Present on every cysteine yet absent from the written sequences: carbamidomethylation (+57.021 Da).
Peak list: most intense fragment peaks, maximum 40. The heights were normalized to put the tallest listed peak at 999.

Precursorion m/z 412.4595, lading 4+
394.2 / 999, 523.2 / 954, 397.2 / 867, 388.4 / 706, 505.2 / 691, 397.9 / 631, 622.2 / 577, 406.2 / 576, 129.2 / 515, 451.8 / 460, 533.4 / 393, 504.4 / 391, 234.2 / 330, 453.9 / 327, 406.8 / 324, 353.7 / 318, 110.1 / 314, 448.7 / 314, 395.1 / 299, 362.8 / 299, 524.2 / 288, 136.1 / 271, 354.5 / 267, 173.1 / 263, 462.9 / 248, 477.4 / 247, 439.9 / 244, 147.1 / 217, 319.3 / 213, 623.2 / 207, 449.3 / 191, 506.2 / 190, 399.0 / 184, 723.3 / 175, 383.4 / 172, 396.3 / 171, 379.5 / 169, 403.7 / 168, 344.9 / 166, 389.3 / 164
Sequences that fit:
* KGGGLHSSSLTVECSK: confident
Modified residues: only the fixed ones; Theoretical neutral mass: 1645.8094 Da; Mass error: -0.3 ppm; Explained intensity: 41%; Backbone bonds with an ion: 9 of 15; Measured neutral mass: 1645.809 Da
Labelled peaks:
ion	m/z
imm(H)	110.1
y1-H2O	129.2
y1	147.1
y2	234.2
b7^2	319.3
b8^2	362.8
y3	394.2
y3 isotope	395.1
b9^2	406.2
y4	523.2
y4 isotope	524.2
y5	622.2
y5 isotope	623.2
y6	723.3

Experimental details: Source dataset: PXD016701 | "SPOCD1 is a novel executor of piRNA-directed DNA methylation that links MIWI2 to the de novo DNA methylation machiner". Sample: Mus musculus. The sample: material: foetal testis; time: embryonic day 16.5; genotype: Spocd1 HA-tagged (Spocd1HA/+); treatment: benzonase; extract: anti-HA immunoprecipitation. Protease: trypsin. The instrument was Orbitrap Fusion Lumos, and the fragmentation method was HCD. Fragment m/z values are accurate only to about 0.5.